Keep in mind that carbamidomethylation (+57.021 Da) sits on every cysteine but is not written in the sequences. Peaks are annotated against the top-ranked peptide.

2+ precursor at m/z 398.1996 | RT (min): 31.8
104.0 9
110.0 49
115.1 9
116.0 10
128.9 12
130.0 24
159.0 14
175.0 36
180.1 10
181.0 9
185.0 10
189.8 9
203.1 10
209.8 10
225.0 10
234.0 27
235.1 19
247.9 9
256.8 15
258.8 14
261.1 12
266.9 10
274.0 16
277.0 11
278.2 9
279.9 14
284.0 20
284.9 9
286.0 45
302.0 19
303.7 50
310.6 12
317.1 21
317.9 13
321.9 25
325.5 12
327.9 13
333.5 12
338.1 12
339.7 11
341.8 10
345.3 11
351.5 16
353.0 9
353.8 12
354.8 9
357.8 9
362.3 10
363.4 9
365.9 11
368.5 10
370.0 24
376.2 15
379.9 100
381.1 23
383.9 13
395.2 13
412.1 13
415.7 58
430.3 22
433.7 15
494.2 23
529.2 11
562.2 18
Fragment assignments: a_2 at 175.0, y_2 at 234.0, y_1-NH3 at 130.0, y_4 at 494.2, y_3 at 381.1, b_3-H2O at 284.0, b_3 at 302.0, b_5 at 562.2, a_3 at 274.0, b_2-H2O at 185.0
Best match: DSVLM[Oxidation]SK
Confidence: very likely
Next best: nothing close
Calculated monoisotopic mass: 794.3844 Da; Precursor error: +0.3 ppm; Intensity explained: 19%; Bonds covered: 3 of 6; Observed mass: 794.385 Da; Specificity: one end was not made by the enzyme; Residues whose order the peaks leave open: D1-V3, S6-K7

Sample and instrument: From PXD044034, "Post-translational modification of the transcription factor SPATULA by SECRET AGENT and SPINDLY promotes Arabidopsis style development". Organism of origin: Arabidopsis thaliana. Sample conditions: material: inflorescence. Enzymatic digestion was performed using trypsin. Instrument: Orbitrap Fusion, HCD. Fragments were measured at unit resolution, so match them within 0.5 m/z.